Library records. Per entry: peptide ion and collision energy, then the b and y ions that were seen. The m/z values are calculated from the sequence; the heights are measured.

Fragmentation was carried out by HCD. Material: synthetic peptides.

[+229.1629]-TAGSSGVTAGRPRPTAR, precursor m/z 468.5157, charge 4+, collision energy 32
175.1190 16 y1+
327.8615 3 y9+++
331.2179 3 b1+
349.2088 16 y6++
361.5441 19 y10+++
394.5669 13 y11+++
402.2550 10 b2+
413.5741 16 y12+++
442.5847 16 y13+++
444.2565 19 y4+
455.7701 10 y8++
459.2765 23 b3+
471.5954 6 y14+++
476.6021 13 b13+++
490.6026 6 y15+++
491.2887 19 y9++
514.2816 16 y16+++
541.8125 100 y10++
546.3085 29 b4+
566.3146 6 b16+++
587.8225 6 b11++
591.3467 10 y11++
619.8574 16 y12++
633.3405 13 b5+
663.3735 10 y13++
690.3620 94 b6+
735.4002 13 y15++
770.9188 13 y16++
789.4304 10 b7+

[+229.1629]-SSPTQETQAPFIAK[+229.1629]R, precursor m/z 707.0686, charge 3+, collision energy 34
175.1190 57 y1+
317.2022 43 b1+
404.2343 71 b2+
480.8132 100 y6++
516.3318 29 y7++
602.3347 29 b4+
630.8849 57 y9++
730.3933 29 b5+
858.4857 29 y13++
859.4359 29 b6+
902.0018 14 y14++
973.0434 14 b14++
1031.6564 14 y7+

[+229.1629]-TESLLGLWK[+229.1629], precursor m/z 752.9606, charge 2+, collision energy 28
331.2179 33 b1+
376.2757 60 y1+
460.2605 40 b2+
547.2925 33 b3+
562.3550 67 y2+
660.3766 67 b4+
732.4606 100 y4+
773.4606 80 b5+
830.4821 27 b6+
845.5446 33 y5+
943.5662 80 b7+
1045.6608 47 y7+
1174.7034 27 y8+

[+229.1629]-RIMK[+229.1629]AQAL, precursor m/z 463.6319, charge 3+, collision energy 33
132.1019 76 y1+
193.6393 24 b1++
203.1390 57 y2+
250.1813 3 b2++
315.7016 3 b3++
386.2713 7 b1+
494.3305 12 b4++
529.8491 56 b5++
593.8784 100 b6++
629.3969 31 b7++
630.3959 28 b3+
759.4926 4 y5+
890.5331 7 y6+
1003.6171 4 y7+